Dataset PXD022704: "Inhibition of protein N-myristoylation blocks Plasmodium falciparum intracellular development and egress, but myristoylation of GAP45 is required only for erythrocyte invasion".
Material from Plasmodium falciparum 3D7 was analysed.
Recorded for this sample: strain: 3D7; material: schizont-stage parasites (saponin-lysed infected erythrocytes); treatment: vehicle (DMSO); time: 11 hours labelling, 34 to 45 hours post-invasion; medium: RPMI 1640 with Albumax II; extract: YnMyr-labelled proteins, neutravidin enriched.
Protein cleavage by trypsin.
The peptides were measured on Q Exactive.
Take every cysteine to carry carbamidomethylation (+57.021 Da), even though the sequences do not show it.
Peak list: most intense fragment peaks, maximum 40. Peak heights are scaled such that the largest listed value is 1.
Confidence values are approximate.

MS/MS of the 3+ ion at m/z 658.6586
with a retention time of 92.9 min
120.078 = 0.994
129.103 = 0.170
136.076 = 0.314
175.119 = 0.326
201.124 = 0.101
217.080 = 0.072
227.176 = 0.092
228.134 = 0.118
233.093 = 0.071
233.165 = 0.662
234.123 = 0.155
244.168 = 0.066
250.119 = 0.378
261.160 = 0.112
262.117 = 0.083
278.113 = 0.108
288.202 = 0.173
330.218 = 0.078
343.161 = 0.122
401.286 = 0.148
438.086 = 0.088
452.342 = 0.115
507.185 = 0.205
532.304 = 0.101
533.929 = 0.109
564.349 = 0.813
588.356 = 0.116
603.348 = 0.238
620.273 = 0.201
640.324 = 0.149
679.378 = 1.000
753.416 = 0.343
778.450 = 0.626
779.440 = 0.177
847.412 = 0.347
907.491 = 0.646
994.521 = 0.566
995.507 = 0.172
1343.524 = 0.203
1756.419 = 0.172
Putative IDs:
1. NYNDLVNFSEVDYLLR [high]
Modifications: none | Theoretical neutral mass: 1972.9531 Da | Mass error: +0.5 ppm | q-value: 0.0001 | Protein: Rhoptry neck protein 5 (PF3D7_0817700, C0H4V4) | Position in protein: 603-618 | Precursor neutral mass: 1972.954 Da | Order not shown by the fragments: N1-Y2, N3-D4, V6-F8
Fragment annotation:
120.078  immonium F
136.076  immonium Y
175.119  y1
227.176  int(LL)
234.123  int(NF-CO)
250.119  a2
262.117  int(NF)
278.113  b2
288.202  y2
343.161  int(NDL)
401.286  y3
507.185  b4
564.349  y4
620.273  b5
679.378  y5
778.450  y6
907.491  y7
994.521  y8